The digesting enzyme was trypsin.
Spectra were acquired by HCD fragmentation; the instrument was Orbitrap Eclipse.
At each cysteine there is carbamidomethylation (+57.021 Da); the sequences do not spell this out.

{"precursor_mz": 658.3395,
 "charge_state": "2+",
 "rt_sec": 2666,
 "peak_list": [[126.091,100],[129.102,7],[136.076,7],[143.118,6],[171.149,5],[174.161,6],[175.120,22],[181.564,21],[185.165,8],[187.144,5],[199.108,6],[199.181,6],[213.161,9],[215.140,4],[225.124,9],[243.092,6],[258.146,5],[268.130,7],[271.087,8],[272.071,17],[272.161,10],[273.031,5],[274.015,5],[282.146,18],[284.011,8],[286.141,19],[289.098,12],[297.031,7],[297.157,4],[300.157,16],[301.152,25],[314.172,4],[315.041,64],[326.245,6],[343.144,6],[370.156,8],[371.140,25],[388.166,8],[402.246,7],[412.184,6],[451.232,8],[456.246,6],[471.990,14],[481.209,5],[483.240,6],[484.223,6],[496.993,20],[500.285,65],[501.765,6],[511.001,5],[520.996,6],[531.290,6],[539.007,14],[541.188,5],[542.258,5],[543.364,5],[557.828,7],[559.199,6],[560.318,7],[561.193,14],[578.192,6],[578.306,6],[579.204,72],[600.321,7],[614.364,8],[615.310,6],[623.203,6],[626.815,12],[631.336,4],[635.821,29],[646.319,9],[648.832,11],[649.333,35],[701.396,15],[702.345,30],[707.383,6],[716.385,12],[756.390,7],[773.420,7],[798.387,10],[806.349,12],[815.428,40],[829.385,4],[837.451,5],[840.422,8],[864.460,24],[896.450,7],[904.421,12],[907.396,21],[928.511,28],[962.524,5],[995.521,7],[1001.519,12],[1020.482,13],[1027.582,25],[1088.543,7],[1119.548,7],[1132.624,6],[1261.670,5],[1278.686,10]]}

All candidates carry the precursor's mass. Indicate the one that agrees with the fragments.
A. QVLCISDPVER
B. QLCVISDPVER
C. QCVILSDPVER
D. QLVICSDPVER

Answer: C

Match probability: 0.99
Peak assignments: y1 (175.120) | b2-H2O (271.087) | b2-NH3 (272.071) | b2 (289.098) | internal VIL (326.245) | b3-H2O (370.156) | b3-NH3 (371.140) | b3 (388.166) | y8-NH3++ (456.246) | b4-H2O (483.240) | b4-NH3 (484.223) | y4 (500.285) | y5 (615.310) | p-H2O++ (649.333) | y6 (702.345) | b7-H2O (798.387) | y7 (815.428) | y8 (928.511) | y9 (1027.582)